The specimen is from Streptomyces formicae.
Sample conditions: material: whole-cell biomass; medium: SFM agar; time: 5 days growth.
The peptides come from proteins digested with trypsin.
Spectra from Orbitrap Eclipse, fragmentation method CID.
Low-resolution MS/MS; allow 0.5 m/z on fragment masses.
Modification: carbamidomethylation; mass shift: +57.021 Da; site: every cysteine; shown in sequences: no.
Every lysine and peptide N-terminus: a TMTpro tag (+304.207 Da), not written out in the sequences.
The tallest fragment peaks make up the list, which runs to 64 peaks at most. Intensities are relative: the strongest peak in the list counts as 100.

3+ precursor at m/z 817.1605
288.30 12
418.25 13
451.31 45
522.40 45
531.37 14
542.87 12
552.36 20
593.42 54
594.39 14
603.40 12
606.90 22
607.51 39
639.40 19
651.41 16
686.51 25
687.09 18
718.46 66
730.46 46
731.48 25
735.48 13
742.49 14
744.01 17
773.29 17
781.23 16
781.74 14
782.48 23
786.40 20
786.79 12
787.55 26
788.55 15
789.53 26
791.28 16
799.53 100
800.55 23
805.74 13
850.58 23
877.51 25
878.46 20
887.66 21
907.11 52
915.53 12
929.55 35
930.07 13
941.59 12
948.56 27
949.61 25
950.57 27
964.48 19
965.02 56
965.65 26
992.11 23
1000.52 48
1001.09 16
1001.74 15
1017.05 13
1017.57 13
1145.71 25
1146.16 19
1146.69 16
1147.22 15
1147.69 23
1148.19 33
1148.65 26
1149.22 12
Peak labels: 451.31: y1 +K, 522.40: y2 +A, 593.42: y3 +A, 730.46: y4 +H, 877.51: y5 +F, 948.56: y6 +A, 1148.65: y8 +SI, 1017.05: y17^2+, 418.25: b1 +I, 531.37: b2 +L, 887.66: b6, 651.41: b10^2+, 965.02: b16^2+, 606.90: b9-H2O^2+, 742.49: b12-H2O^2+, 1000.52: b17^2+ or b7, 594.39: y3 isotope
Candidate sequences:
* ILVTGVLTEASIAFHAAK | high
Modified residues: only the fixed ones
Formula: C101[13C]14H191N23[15N]4O30
Monoisotopic mass: 2448.4601 Da
Taxon: Streptomyces formicae